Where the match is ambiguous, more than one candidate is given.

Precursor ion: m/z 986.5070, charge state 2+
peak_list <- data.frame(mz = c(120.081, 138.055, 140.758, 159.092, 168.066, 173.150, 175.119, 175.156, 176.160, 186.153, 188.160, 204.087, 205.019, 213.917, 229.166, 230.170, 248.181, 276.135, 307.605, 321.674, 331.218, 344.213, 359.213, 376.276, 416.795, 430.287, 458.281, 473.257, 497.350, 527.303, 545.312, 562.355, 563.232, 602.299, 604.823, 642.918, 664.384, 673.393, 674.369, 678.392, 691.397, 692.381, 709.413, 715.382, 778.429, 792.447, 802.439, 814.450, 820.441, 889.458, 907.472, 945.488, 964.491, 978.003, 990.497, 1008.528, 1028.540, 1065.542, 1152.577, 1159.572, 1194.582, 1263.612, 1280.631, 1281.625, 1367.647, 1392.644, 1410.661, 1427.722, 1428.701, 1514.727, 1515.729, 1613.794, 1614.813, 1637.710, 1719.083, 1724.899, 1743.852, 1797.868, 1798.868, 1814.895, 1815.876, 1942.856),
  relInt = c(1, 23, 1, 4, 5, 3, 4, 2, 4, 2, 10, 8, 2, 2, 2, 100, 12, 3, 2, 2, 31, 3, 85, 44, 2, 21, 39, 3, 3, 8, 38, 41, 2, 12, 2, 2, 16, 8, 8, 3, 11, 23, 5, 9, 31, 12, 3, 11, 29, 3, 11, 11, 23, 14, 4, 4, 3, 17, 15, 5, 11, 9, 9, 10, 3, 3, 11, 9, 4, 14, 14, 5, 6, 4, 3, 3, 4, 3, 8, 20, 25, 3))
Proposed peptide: [TMT6plex]-EVSFQSTGESEWK[TMT6plex]
Estimated probability: 0.99
Competing matches: none
PTMs: a TMT 6/10/11-plex tag on the N-terminus and a TMT 6/10/11-plex tag on K13
Formula: C82[13C]8H136N18[15N]2O29
Calculated monoisotopic mass: 1970.9991 Da
Mass error: +0.2 ppm
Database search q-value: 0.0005
Protein's organism: Homo sapiens
Measured neutral mass: 1970.999 Da
Order not fixed by the main ion series: none
Peaks accounted for: imm(F) 120.08; imm(W) 159.09; intact tag 230.17; internal-FQ 276.14; a1+ 331.22; b1+ 359.21; y1+ 376.28; a2+ 430.29; b2+ 458.28; b3-H2O+ 527.30; b3+ 545.31; y2+ 562.36; a4+ 664.38; y3-H2O+ 673.39; b4-H2O+ 674.37; y3+ 691.40; b4+ 692.38; y4+ 778.43; a5+ 792.45; b5+ 820.44; b6-H2O+ 889.46; b6+ 907.47; y6+ 964.49; prec-NH3++ 978.00; b7+ 1008.53; b8+ 1065.54; y8+ 1152.58; b9+ 1194.58; b10-H2O+ 1263.61; y9+ 1280.63; b10+ 1281.63; b11-H2O+ 1392.64; b11+ 1410.66; y11+ 1514.73; y11+ iso1 1515.73; y12+ 1613.79

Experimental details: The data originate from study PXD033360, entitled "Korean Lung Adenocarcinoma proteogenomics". The sample analysed here came from Homo sapiens. Experimental condition: material: lung tissue; clinical group: never-smoker lung adenocarcinoma without EGFR or ALK alteration; extract: tryptic peptides, high-pH reversed-phase fraction, global proteome; fraction: 7. Cleaved with trypsin. Peptides were fragmented with HCD and the spectra were recorded on Q Exactive.